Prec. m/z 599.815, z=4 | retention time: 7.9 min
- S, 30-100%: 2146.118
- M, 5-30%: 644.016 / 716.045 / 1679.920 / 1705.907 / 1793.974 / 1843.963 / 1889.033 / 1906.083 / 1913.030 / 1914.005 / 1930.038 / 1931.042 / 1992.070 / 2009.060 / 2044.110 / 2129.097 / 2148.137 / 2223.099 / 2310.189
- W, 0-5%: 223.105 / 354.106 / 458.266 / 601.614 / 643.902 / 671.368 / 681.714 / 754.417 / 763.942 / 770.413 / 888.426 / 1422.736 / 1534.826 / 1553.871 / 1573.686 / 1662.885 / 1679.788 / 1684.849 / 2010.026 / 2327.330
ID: SYCISYKELKHERRRKYH
Posterior probability: 90%
Runners-up: -
Chemical formula: C106H166N34O28S; Monoisotopic mass: 2395.2332 Da; Matched intensity: 58%; Bonds covered: 6 of 17; Precursor neutral mass: 2395.231 Da; Order taken from the database: S5-Y6, K7-E12, R13-H18
Assigned peaks:
y16: 2146.118
y14 isotope: 1931.042
y14: 1930.038
y14-NH3: 1913.030
y16³⁺: 716.045
y14³⁺: 644.016
y16-NH3: 2129.097
b17-H2O: 2223.099
y12: 1679.920
y17³⁺: 770.413
y12-NH3: 1662.885
a2: 223.105
y11-NH3: 1534.826
b3: 354.106
y15³⁺: 681.714
y6²⁺: 458.266

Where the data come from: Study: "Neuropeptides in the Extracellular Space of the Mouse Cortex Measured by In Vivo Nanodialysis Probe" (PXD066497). Sample from Mus musculus. These peptides were analyzed without prior protease digestion. Mass spectrometer: timsTOF Pro.